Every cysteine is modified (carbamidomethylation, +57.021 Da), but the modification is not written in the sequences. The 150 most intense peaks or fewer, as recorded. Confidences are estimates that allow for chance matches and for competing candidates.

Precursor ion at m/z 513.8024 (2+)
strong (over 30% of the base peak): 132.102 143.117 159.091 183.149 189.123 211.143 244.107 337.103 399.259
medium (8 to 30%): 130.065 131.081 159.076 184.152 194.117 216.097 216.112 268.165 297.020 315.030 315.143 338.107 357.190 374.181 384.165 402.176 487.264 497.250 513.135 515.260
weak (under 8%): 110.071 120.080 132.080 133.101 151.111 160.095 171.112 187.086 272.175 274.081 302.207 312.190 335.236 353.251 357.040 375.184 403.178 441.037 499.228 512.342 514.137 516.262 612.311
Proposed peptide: SAGWIIPIGL (confidence 99%)
Chemical formula: C50H79N11O12 | Theoretical neutral mass: 1025.5910 Da | Mass error: -0.7 ppm | Matched intensity: 40% | Bonds covered: 7 of 9 | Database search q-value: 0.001 | Neutral mass: 1025.590 Da
Ion assignments: y1 (132.102) | y2 (189.123) | y3 (302.207) | y4 (399.259) | b2 (159.076) | b3 (216.097) | b4 (402.176) | y2-H2O (171.112) | b4-H2O (384.165) | b5-H2O (497.250) | a2 (131.081) | a4 (374.181) | PIG internal (268.165) | AGW internal (315.143) | GWI internal (357.190) | imm(W) (159.091) | imm(W) 13C (160.095) | a4 13C (375.184) | b4 13C (403.178)

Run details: The sample was obtained from Rattus norvegicus. Experimental condition: method: nanoLC-MS/MS, data-dependent acquisition, label-free. For digestion, trypsin was used.